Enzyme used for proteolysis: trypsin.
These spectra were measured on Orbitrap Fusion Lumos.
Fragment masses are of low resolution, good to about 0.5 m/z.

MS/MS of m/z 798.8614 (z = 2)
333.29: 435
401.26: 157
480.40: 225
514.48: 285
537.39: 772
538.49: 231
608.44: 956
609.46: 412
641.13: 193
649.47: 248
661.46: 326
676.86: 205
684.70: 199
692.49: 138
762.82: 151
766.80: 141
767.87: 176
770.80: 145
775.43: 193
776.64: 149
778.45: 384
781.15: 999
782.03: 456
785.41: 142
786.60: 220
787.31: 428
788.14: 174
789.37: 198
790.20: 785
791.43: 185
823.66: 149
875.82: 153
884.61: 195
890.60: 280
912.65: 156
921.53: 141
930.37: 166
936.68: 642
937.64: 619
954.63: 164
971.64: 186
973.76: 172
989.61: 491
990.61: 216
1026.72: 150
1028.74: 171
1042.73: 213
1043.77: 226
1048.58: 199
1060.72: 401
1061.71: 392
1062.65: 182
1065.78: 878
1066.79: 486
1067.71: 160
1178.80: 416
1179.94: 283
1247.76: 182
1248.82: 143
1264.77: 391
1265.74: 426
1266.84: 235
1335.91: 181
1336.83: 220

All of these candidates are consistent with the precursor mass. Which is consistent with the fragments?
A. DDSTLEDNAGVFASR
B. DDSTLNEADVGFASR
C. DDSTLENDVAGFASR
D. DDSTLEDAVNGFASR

The answer is C. Count the b and y ions that match: 10 for A, 9 for B, 14 for C and 11 for D.

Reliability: high
Labelled peaks:
* 608.44 = y6
* 1065.78 = y10
* 790.20 = p-18^2
* 537.39 = y5
* 936.68 = y9
* 989.61 = b9
* 1066.79 = y10 M+1
* 333.29 = y3
* 1178.80 = y11
* 609.46 = y6 M+1
* 1060.72 = b10
* 1264.77 = b12
* 661.46 = b6
* 514.48 = b5-18
* 1179.94 = y11 M+1
* 890.60 = b8
* 538.49 = y5 M+1
* 480.40 = y4
* 990.61 = b9 M+1
* 1042.73 = b10-18
* 1048.58 = y10-17
* 775.43 = b7
* 971.64 = b9-18
* 1247.76 = b12-17
* 1335.91 = b13
* 401.26 = b4-18
* 1248.82 = b12-17 M+1